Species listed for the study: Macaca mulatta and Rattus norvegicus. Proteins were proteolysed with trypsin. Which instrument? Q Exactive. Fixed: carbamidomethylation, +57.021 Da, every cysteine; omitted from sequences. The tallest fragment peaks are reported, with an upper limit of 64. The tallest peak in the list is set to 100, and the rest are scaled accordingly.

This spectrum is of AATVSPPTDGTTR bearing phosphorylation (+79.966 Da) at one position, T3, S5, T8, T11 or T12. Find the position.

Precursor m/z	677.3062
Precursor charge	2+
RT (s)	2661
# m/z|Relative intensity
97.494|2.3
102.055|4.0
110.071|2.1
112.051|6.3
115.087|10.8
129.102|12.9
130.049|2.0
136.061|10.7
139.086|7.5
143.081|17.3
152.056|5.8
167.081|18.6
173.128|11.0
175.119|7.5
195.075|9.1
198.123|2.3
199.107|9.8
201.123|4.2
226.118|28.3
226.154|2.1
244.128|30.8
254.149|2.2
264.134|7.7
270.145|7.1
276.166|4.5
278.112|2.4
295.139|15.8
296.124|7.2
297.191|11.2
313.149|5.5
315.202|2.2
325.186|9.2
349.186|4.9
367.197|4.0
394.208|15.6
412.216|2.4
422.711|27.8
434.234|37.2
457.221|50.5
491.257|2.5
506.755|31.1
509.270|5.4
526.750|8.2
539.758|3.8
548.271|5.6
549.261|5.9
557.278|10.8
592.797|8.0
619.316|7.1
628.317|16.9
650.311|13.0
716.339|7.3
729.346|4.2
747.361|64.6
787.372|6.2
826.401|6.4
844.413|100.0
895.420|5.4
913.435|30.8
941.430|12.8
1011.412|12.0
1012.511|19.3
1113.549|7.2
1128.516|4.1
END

AATVS(ph)PPTDGTTR, with S5 as the site. Supporting ion data: b3 at 244.128 and y9 at 1011.412. Fit: S5, not T3. Judged by y8++ at 422.711, y7 at 747.361 and y8 at 844.413, the fit is to S5 and not to T8. Evidence: y4 at 434.234, y7 at 747.361 and y8 at 844.413. Fits S5. Does not fit T11.

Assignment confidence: 99%
Fragment matches: 115.087 [a2] | 143.081 [b2] | 173.128 [internal-TV-CO] | 175.119 [y1] | 199.107 [internal-PT] | 201.123 [internal-TV] | 226.118 [b3-H2O] | 244.128 [b3] | 276.166 [y2] | 325.186 [b4-H2O] | 412.216 [b5-H3PO4] | 422.711 [y8++] | 434.234 [y4] | 457.221 [y9-H3PO4++] | 506.755 [y10-H3PO4++] | 509.270 [b6-H3PO4] | 549.261 [y5] | 557.278 [y11-H3PO4++] | 592.797 [y12-H3PO4++] | 628.317 [prec-H3PO4++] | 650.311 [y6] | 729.346 [y7-H2O] | 747.361 [y7] | 826.401 [y8-H2O] | 844.413 [y8] | 913.435 [y9-H3PO4] | 1011.412 [y9] | 1012.511 [y10-H3PO4] | 1113.549 [y11-H3PO4]